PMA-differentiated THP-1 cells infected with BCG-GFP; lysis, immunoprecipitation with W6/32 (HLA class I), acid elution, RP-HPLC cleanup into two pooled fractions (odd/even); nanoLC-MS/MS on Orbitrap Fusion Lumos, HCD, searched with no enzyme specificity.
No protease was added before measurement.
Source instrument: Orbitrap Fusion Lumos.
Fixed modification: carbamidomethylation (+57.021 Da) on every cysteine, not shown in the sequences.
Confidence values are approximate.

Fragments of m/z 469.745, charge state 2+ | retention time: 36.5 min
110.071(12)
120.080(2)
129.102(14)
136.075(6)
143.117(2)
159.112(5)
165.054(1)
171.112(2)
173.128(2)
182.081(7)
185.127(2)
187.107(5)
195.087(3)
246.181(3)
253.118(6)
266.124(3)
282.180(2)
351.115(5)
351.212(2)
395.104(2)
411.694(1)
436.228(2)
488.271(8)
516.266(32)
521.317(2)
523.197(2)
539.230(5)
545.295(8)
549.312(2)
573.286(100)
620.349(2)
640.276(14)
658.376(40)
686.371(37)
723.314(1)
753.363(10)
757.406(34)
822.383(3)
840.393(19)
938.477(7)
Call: HGALHGLAY (0.99)
PTMs: none | Formula: C43H63N13O11 | From protein: Serine/threonine-protein kinase TAO3 (TAOK3, Q9H2K8) | Observed mass: 937.475 Da | Order taken from the database: H1-G2, L4-H5
Fragment annotation: 110.071: imm(H), 136.075: imm(Y), 143.117: int(GL-CO), 171.112: int(GL), 182.081: y_1, 185.127: int(AL), 195.087: b_2, 253.118: y_2, 266.124: b_3, 488.271: a_5, 516.266: b_5, 545.295: a_6, 573.286: b_6, 658.376: a_7, 686.371: b_7, 757.406: b_8, 938.477: p